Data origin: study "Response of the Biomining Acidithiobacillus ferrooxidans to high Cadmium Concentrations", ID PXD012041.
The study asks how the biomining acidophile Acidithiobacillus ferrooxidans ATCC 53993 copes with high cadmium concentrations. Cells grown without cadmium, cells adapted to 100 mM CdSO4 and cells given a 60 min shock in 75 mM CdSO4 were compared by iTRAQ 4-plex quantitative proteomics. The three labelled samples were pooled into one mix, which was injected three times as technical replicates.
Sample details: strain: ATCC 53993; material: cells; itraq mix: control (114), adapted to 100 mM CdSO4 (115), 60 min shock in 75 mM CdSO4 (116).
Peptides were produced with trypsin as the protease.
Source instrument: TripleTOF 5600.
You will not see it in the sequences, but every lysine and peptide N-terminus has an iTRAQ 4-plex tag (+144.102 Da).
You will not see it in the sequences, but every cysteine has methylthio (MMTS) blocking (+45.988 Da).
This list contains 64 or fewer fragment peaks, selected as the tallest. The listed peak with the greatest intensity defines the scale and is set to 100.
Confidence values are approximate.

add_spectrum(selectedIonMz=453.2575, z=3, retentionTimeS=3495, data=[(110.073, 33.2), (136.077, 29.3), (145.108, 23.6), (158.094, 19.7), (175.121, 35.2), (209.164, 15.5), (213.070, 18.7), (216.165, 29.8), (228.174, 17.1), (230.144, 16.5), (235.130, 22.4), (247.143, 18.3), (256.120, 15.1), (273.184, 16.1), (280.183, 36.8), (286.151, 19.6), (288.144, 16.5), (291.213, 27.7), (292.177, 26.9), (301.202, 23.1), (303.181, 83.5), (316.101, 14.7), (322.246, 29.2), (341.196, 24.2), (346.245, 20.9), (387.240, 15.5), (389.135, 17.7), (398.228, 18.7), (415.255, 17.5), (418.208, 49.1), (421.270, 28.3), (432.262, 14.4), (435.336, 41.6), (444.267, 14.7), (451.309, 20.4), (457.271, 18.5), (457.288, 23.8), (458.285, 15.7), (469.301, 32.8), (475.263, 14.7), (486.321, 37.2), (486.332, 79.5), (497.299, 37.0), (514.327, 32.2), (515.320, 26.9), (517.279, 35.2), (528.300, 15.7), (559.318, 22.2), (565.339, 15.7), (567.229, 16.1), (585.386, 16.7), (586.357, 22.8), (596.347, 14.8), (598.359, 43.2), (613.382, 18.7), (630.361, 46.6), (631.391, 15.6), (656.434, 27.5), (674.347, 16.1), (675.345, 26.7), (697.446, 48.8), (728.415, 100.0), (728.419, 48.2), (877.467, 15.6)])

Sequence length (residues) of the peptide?
The peptide is 12 residues long.

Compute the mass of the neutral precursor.
1356.751 Da; that is (m/z − 1.00728) times 3.

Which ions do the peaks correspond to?
158.094 = y1-NH3, 175.121 = y1, 286.151 = y3-NH3, 303.181 = y3, 398.228 = b3-NH3, 415.255 = b3, 418.208 = y4, 486.332 = a4, 497.299 = b4-NH3, 514.327 = b4, 517.279 = y5, 528.300 = b9 2+, 613.382 = b5, 630.361 = y6, 728.419 = b6

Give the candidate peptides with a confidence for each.
RGGVVDIVDGAR
Estimated confidence: 0.99

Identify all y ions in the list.
y1, y3, y4, y5 and y6.

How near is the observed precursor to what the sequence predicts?
The error is -6.5 ppm, given a calculated m/z of 453.2605.

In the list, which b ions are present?
b3, b4, b5, b6 and b9.